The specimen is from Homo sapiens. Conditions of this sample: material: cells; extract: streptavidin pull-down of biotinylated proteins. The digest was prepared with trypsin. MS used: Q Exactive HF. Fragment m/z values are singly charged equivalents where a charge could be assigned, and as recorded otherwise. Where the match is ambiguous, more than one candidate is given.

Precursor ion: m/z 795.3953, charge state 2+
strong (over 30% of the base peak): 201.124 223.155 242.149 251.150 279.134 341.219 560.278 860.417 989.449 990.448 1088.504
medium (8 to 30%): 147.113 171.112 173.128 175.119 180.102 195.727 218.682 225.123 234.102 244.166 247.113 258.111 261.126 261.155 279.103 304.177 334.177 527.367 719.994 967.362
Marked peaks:
242.149  b2
1088.504  y9
860.417  y7
989.449  y8
147.113  y1
261.155  y2
225.123  b2-NH3
Top hit: LQLM[Oxidation]VEEQDNLNK
Match confidence: 0.99
Molecular formula: C66H112N18O25S
Calculated monoisotopic mass: 1588.7767 Da
Explained intensity: 25%
Protein: GRIP and coiled-coil domain-containing protein 2 (GCC2, Q8IWJ2)
Residues: 731-743
Species: Homo sapiens
Observed mass: 1588.776 Da
Order not fixed by the main ion series: L1-Q2, L3-M4, E7-L11